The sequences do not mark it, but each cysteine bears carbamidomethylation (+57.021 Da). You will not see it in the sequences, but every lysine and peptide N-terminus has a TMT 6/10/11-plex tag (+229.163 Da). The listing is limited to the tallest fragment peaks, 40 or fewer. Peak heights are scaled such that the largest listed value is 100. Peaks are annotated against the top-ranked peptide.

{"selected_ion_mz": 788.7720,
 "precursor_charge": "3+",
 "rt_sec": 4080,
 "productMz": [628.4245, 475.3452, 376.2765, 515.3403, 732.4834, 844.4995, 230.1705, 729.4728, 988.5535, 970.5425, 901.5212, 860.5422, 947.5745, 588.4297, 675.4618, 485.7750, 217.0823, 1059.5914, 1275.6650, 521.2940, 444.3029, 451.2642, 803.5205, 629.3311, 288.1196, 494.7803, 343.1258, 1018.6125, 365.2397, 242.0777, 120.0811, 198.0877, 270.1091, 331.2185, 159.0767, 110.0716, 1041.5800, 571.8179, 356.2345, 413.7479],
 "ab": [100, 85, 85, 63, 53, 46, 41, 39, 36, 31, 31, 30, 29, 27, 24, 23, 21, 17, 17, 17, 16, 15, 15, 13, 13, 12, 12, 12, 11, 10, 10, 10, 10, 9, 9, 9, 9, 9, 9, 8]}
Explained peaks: {"376.2765": "y1 +K", "475.3452": "y2 +V", "588.4297": "y3 +L", "675.4618": "y4 +S", "732.4834": "y5 +G", "803.5205": "y6 +A", "860.5422": "y7 +G", "947.5745": "y8 +S", "1018.6125": "y9 +A", "331.2185": "b1 +T", "444.3029": "b2 +L", "515.3403": "b3 +A", "628.4245": "b4 +I", "729.4728": "b5 +T", "844.4995": "b6 +D", "901.5212": "b7 +G", "988.5535": "b8 +S", "1059.5914": "b9 +A", "1275.6650": "b11 +TD", "970.5425": "b8-H2O", "1041.5800": "b9-H2O", "159.0767": "int(SA)", "217.0823": "int(TD)", "270.1091": "int(ATD-H2O)", "288.1196": "int(ATD)", "230.1705": "intact tag"}
Peptide: TLAITDGSATDAASGAGSLVK
Confidence: 0.99
Mods: only the fixed ones
Monoisotopic mass: 2363.2950 Da
Precursor mass error: -0.3 ppm
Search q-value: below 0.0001
Protein match: Pleiotropic regulator 1 (Tango4, Q9VYQ9)
Protein's organism: Drosophila melanogaster
Residues whose order the peaks leave open: T10-D11

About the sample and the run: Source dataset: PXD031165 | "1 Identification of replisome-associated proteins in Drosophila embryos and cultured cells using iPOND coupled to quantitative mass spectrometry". Sample from Drosophila melanogaster. Experimental condition: extract: iPOND streptavidin pull-down of EdU-labelled nascent chromatin; multiplexed conditions: EdU pulse and thymidine chase replicates. Proteins were proteolysed with trypsin. Fragmentation used: HCD.